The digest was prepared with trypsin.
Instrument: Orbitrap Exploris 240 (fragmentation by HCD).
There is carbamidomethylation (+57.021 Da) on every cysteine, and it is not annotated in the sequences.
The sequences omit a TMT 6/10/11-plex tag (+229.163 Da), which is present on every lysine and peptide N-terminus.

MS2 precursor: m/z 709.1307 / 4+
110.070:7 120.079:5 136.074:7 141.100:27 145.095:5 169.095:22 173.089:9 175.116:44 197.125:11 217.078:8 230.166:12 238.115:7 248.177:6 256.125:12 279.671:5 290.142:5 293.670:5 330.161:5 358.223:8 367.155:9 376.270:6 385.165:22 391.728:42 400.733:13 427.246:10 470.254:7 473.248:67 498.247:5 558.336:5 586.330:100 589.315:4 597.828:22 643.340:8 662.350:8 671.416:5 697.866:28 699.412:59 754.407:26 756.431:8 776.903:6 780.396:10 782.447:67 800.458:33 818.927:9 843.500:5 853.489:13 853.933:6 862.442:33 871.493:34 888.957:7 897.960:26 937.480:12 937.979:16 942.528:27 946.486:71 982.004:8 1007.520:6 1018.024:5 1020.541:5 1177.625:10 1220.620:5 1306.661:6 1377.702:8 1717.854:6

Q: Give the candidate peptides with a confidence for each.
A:
  QDLLTAAPASEIAEGLNLHTIRDR: very high, 99%

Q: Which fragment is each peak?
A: 110.070 = H immonium; 141.100 = internal AP-CO; 145.095 = internal TA-CO; 169.095 = internal AP; 173.089 = internal TA; 175.116 = y1; 217.078 = internal SE; 230.166 = tag ion; 238.115 = internal PAS-H2O; 256.125 = internal PAS; 290.142 = y2; 330.161 = internal SEI; 358.223 = b1; 385.165 = internal PASE; 473.248 = b2; 498.247 = internal PASEI; 558.336 = a3; 586.330 = b3; 589.315 = y10-NH3(2+); 597.828 = y10(2+); 643.340 = y5-NH3; 662.350 = y11(2+); 671.416 = a4; 697.866 = y12(2+); 699.412 = b4; 754.407 = y13(2+); 780.396 = y6-NH3; 782.447 = b5-H2O; 800.458 = b5; 818.927 = y14(2+); 843.500 = a6; 853.489 = b6-H2O; 853.933 = y15-NH3(2+); 862.442 = y15(2+); 871.493 = b6; 888.957 = y16-H2O(2+); 897.960 = y16(2+); 937.480 = y17-H2O(2+); 937.979 = y17-NH3(2+); 942.528 = b7; 946.486 = y17(2+); 982.004 = y18(2+); 1007.520 = y8-NH3; 1177.625 = y10-NH3; 1306.661 = y11-NH3; 1377.702 = y12-NH3

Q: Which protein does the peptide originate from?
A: ADP-ribosylation factor-like protein 3 (Arl3, Q9WUL7), residues 128 to 151.

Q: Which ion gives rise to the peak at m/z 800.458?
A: The signal at m/z 800.458 corresponds to b5, namely the first 5 residues (QDLLT), charge 1+.

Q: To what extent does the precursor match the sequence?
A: Referenced to the computed m/z of 709.1397, the error is -12.7 ppm.

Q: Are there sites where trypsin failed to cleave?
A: missed=1; after R22.